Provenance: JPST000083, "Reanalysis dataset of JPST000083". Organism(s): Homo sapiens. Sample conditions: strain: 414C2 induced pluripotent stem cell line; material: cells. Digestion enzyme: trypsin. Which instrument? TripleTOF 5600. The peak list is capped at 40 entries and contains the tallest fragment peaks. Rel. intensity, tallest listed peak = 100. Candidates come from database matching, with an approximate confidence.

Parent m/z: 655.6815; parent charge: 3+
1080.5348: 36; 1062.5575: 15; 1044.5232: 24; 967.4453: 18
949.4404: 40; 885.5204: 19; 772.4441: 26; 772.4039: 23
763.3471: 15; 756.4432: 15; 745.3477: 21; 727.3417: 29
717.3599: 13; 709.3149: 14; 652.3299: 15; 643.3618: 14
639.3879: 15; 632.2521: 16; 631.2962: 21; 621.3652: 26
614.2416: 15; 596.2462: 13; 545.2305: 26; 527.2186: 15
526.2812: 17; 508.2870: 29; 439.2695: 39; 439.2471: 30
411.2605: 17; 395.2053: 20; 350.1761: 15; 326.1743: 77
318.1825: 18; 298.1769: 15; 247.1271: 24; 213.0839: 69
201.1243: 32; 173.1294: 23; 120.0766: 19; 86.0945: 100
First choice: SSTDTASIFGIIPDIISLD 90%
Mods: none
Formula: C87H141N19O32
Monoisotopic mass: 1963.9990 Da
Bond coverage: 5 of 18
Protein's organism: Homo sapiens
Observed mass: 1964.023 Da
Residues the ladder does not order: S1-I8, F9-G10, P13-S17, L18-D19
Peak assignments: {"247.1271": "y(2)", "772.4039": "y(7)", "763.3471": "b(8)", "967.4453": "b(10)", "1080.5348": "b(11)", "545.2305": "b(6)-H2O", "632.2521": "b(7)-H2O", "745.3477": "b(8)-H2O", "949.4404": "b(10)-H2O", "318.1825": "int IFG", "86.0945": "L/I immonium"}